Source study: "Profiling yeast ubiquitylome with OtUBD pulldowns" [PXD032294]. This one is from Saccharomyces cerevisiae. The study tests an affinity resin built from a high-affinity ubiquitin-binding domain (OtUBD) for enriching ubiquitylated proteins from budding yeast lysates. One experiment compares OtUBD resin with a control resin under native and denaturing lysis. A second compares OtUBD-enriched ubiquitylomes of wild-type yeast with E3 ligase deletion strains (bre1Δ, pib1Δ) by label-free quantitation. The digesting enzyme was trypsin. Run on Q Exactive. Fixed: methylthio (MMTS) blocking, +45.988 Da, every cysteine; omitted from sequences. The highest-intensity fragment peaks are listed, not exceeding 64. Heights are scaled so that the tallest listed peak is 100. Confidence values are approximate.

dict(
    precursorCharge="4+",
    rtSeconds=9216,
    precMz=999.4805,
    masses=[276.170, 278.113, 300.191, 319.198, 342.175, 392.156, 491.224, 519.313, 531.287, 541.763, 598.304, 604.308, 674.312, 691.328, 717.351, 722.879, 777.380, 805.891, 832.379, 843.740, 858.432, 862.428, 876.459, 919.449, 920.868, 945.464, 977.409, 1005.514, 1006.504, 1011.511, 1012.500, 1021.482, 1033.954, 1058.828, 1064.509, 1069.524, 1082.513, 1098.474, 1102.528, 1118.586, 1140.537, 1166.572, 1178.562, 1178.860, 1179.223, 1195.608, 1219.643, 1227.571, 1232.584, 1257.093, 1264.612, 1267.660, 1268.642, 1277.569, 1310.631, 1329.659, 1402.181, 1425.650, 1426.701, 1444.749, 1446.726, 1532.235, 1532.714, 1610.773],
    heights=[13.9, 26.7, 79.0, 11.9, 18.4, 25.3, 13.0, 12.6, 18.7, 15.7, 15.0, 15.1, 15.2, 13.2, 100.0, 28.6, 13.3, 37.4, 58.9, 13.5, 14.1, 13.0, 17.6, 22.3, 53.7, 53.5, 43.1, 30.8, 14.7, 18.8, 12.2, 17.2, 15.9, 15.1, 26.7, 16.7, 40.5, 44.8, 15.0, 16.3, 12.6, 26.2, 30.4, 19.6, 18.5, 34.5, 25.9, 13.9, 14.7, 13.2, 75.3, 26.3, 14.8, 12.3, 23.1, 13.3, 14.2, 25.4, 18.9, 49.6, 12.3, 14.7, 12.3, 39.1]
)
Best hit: SIVYNNIEGSDFKPYMDALNIGKDDLHLDGELQDR
P(correct): 99%
Alternatives: none in contention
Theoretical neutral mass: 3993.9055 Da; Precursor mass error: -3.1 ppm; Matched intensity: 57%; Taxon: Saccharomyces cerevisiae
Interpreted peaks: y4 at 531.287, y6 at 717.351, y7 at 832.379, y8 at 945.464, y9 at 1082.513, y9++ at 541.763, y10 at 1195.608, y10++ at 598.304, y11 at 1310.631, y12 at 1425.650, y13++ at 777.380, y14 at 1610.773, y14++ at 805.891, y15++ at 862.428, y16++ at 919.449, y18++ at 1011.511, y22++ at 1264.612, y24++ at 1402.181, y27+++ at 1021.482, y28+++ at 1064.509, y32+++ at 1232.584, b3 at 300.191, b6 at 691.328, y10-NH3 at 1178.562, b6-NH3 at 674.312, int. FK at 276.170, int. YN at 278.113, int. NNI at 342.175, int. YNN at 392.156, int. VYNN at 491.224